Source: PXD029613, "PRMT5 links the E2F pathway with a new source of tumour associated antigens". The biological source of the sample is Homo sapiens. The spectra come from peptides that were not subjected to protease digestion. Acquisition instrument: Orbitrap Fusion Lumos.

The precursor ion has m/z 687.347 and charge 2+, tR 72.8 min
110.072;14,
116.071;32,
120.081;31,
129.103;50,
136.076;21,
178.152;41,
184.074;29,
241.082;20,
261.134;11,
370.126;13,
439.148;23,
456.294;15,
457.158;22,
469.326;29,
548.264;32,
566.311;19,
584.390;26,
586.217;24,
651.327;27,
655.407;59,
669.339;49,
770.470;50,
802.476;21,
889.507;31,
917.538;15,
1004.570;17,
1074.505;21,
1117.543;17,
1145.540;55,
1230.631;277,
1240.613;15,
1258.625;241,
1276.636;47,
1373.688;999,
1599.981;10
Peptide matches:
#1 [Gln->pyro-Glu]-QEESFWKRALP - 99%
Modified residues: cyclisation to pyroglutamate on the N-terminus; Elemental formula: C64H92N16O18; Calculated mass: 1372.6776 Da; Matched intensity: 81%; Bonds covered: 9 of 10; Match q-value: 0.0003; Protein: OCIA domain-containing protein 2 (OCIAD2, Q56VL3); Neutral mass: 1372.679 Da
Fragment assignments: y1 (116.071) | y4 (456.294) | y5 (584.390) | y6 (770.470) | y7 (917.538) | y8 (1004.570) | b2 (241.082) | b3 (370.126) | b4 (457.158) | b8 (1074.505) | b9 (1145.540) | b10 (1258.625) | b4-H2O (439.148) | b5-H2O (586.217) | b10-H2O (1240.613) | a9 (1117.543) | a10 (1230.631) | precursor (1373.688) | int(KRAL) (469.326) | immonium F (120.081)